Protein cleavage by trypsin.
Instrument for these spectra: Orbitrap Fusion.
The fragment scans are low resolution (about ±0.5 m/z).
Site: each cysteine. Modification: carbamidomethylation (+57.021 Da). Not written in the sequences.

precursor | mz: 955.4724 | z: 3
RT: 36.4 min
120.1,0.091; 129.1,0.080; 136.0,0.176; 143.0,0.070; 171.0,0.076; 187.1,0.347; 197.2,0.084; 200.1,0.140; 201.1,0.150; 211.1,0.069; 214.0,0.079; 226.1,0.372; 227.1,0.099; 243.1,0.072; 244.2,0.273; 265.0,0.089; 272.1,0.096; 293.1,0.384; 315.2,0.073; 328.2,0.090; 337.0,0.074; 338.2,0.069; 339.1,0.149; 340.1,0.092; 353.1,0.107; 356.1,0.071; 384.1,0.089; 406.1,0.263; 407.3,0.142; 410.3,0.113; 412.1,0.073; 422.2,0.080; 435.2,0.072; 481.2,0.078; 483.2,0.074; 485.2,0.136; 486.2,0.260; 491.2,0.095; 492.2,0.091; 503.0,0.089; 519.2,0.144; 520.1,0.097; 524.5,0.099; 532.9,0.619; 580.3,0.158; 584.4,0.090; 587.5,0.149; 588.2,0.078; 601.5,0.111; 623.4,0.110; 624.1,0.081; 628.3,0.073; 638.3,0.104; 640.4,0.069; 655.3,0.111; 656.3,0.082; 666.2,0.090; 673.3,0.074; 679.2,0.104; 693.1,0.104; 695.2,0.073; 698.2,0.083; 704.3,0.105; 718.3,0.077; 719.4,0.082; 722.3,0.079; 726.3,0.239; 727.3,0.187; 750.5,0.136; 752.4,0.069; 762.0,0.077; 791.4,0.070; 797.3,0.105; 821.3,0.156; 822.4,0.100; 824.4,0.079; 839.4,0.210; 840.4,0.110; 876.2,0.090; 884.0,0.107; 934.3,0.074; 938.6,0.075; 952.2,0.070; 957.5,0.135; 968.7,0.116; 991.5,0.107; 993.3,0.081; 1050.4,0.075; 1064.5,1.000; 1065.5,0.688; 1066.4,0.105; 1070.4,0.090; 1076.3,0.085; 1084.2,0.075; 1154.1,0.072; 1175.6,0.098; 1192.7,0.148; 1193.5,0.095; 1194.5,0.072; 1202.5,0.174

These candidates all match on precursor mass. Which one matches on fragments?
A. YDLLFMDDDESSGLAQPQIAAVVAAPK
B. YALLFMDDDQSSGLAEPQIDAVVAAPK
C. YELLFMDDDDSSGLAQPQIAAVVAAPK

C = YELLFMDDDDSSGLAQPQIAAVVAAPK. Matched b and y fragment ions: 13 for A, 11 for B and 17 for C.

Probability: 99%
Assignments:
120.1 → immonium F
226.1 → y2-H2O
243.1 → y5++
244.2 → y2
265.0 → a2
293.1 → b2
315.2 → y3
328.2 → y7++
406.1 → b3
485.2 → y5
491.2 → a4
519.2 → b4
532.9 → y11++
584.4 → y6
638.3 → y7-NH3 or a5
655.3 → y7
666.2 → b5
726.3 → y8
797.3 → b6
839.4 → y9
840.4 → y9 M+1
1064.5 → y11
1065.5 → y11 M+1
1070.4 → b19++
1175.6 → y12-NH3
1192.7 → y12
1193.5 → y12 M+1